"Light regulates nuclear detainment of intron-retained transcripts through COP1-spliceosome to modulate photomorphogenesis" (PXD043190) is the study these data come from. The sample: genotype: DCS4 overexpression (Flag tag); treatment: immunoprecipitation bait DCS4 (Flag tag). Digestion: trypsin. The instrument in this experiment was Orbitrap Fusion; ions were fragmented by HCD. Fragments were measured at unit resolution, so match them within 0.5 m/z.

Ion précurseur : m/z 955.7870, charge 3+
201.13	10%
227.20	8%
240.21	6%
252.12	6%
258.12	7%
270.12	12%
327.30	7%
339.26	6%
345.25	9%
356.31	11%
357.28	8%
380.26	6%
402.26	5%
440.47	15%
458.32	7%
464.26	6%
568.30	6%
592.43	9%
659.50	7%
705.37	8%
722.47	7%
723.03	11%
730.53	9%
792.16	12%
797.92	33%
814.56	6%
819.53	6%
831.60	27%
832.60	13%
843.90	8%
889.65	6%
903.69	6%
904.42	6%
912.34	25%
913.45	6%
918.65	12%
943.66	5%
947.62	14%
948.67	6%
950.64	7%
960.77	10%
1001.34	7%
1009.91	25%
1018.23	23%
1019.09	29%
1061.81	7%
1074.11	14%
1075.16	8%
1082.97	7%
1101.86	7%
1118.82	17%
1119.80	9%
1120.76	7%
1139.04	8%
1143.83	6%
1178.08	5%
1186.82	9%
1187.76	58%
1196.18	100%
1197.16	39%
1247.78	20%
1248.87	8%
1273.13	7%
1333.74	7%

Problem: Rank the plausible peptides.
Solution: LSSSTPEEPDHNKPVEGTETATRPATN (almost certain, 99%)

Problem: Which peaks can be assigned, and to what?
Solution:
ion	m/z
b2	201.13
y4	402.26
b5-18	458.32
y6	659.50
y7	730.53
y8 or b8	831.60
y16^2	843.90
y9-17	943.66
y9	960.77
y19^2 or b19^2	1018.23
y10	1061.81
y20^2	1082.97
y11	1118.82
y11 isotope	1119.80
y22-18^2	1186.82
y12	1247.78
y12 isotope	1248.87